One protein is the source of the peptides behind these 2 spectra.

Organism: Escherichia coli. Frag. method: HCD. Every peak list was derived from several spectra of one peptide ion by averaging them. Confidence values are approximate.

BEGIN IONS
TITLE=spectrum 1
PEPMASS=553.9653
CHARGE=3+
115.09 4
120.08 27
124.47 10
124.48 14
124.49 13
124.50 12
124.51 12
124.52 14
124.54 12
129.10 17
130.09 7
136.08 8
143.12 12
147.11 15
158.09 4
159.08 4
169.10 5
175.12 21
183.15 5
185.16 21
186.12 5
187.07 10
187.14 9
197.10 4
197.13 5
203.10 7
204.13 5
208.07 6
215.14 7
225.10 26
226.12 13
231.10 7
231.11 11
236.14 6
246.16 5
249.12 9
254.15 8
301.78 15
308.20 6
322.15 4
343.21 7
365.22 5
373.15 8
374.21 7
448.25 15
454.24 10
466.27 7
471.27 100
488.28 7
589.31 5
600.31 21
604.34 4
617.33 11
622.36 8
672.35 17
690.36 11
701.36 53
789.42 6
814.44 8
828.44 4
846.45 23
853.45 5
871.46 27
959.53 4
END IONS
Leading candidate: SHPPIGTVGLTEPQAR - confident, 99%
Assignments: 471.27 is y4 | 701.36 is y6 | 871.46 is y8 | 225.10 is b2 | 846.45 is b9 | 600.31 is y5 | 175.12 is y1 | 672.35 is b7-H2O | 226.12 is internal PQ | 690.36 is b7 | 454.24 is y4-NH3 | 187.14 is internal LT-CO | 814.44 is y7 | 203.10 is internal TE-CO | 231.10 is internal TE | 466.27 is internal PPIGT | 215.14 is internal LT | 374.21 is y3 | 236.14 is y4++ | 308.20 is internal PPI | 789.42 is b8 | 365.22 is internal PPIG | 197.13 is internal LT-H2O | 589.31 is b6 | 246.16 is y2 | 853.45 is y8-H2O | 828.44 is b9-H2O | 158.09 is y1-NH3 | 959.53 is b10 | 159.08 is internal GT | 197.10 is a2 | 322.15 is b3

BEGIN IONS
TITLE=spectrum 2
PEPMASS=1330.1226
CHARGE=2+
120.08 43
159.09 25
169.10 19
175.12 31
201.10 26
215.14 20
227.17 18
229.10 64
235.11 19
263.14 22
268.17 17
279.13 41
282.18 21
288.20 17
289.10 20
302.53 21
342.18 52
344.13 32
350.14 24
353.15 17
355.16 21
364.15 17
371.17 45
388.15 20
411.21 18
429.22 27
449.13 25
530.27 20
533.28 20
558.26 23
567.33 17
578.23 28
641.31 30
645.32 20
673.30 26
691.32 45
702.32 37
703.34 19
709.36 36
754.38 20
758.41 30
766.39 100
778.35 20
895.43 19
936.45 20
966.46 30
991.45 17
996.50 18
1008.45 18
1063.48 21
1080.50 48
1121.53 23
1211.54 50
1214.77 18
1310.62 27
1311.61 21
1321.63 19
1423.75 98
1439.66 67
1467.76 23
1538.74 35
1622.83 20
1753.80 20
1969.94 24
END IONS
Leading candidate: SFDPMISETLVEVMNAEGPQLHTN - confident, 99%
Assignments: 766.39 is y7 | 1439.66 is y13 | 229.10 is internal PM | 342.18 is internal PMI | 1211.54 is y11 | 1080.50 is y10 | 371.17 is y3 | 691.32 is b6 | 120.08 is imm. F | 709.36 is y6 | 1538.74 is y14 | 344.13 is internal DPM | 966.46 is y9 | 578.23 is b5 | 429.22 is internal PMIS | 1310.62 is y12 | 673.30 is b6-H2O | 201.10 is internal PM-CO | 350.14 is b3 | 1121.53 is b10 | 558.26 is internal PMISE | 1311.61 is y12 M+1 | 1063.48 is y10-NH3 | 355.16 is internal AEGP | 778.35 is b7 | 215.14 is internal TL | 235.11 is b2 | 1321.63 is prec-NH3++ | 895.43 is y8 | 1008.45 is b9 | 353.15 is y3-H2O

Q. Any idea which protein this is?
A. Glutathione reductase (gor, P06715).

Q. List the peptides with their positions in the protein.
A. SFDPMISETLVEVMNAEGPQLHTN (205-228), SHPPIGTVGLTEPQAR (345-360).

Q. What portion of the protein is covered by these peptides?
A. A total of 40 of 450 residues (9%).